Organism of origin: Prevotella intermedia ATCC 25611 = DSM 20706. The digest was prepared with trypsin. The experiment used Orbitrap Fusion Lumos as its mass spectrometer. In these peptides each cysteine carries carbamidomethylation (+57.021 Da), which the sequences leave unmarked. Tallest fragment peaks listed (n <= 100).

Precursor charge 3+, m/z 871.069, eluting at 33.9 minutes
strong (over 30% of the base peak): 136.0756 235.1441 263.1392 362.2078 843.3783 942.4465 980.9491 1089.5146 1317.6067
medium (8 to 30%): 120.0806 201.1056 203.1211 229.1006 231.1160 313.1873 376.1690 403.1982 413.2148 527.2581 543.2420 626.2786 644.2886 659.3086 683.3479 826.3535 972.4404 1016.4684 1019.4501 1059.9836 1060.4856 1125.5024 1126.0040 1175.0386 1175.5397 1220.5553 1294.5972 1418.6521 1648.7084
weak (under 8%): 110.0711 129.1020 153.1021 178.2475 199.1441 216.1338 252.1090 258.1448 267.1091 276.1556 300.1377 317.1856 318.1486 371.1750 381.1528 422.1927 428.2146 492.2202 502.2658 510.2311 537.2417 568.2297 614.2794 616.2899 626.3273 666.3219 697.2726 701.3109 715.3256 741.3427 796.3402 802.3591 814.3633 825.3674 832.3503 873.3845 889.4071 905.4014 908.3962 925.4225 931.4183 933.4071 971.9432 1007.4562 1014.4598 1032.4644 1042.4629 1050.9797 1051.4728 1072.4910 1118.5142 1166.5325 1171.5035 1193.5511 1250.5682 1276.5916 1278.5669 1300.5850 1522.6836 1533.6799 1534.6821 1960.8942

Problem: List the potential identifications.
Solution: YVVMSAPSKDDTPMFVCGVNHEK (prob. 99%)

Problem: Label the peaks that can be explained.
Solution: 235.1441: a2; 263.1392: b2; 843.3783: y7; 136.0756: imm(Y); 1317.6067: y11; 942.4465: y8; 362.2078: b3; 1089.5146: y9; 980.9491: y17++; 683.3479: y6; 644.2886: int PSKDDT; 527.2581: y4; 1175.5397: b11-H2O; 1126.0040: y20++ 13C; 1294.5972: b12; 313.1873: int PSK; 826.3535: y7-NH3; 413.2148: y3; 1060.4856: y19++ 13C; 1418.6521: y12; 543.2420: int PSKDD; 120.0806: imm(F); 1648.7084: y14; 1220.5553: y10; 1016.4684: y18++; 201.1056: int PM-CO; 1175.0386: y21++; 1059.9836: y19++; 1125.5024: y20++; 229.1006: int PM; 203.1211: int VM-CO; 972.4404: y17-NH3++; 231.1160: int VM; 659.3086: y11++; 376.1690: int PMF; 129.1020: y1-H2O; 1193.5511: b11; 428.2146: int PSKD; 510.2311: y4-NH3; 1534.6821: y13 13C; 925.4225: y8-NH3; 1276.5916: b12-H2O; 1533.6799: y13; 1300.5850: y11-NH3; 422.1927: y7++; 276.1556: y2; 1072.4910: y9-NH3; 1051.4728: y19-NH3++; 258.1448: y2-H2O; 825.3674: y7-H2O; 1166.5325: y21-NH3++; 318.1486: int VMS; 666.3219: y6-NH3; 252.1090: int NH; 300.1377: int VMS-H2O; 1960.8942: y17; 381.1528: int NHE; 971.9432: y17-H2O++; 110.0711: imm(H); 1522.6836: b14; 216.1338: int SK; 626.3273: y5; 1007.4562: y18-H2O++; 199.1441: int VV; 267.1091: int HE; 1050.9797: y19-H2O++

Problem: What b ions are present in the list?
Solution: b2, b3, b11, b12 and b14.

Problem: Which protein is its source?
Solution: Glyceraldehyde-3-phosphate dehydrogenase (gap, A0A0S3UIF6), residues 120 to 142 (shared; other genes: 1).

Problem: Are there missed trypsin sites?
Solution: 1; cleavage was missed after K9.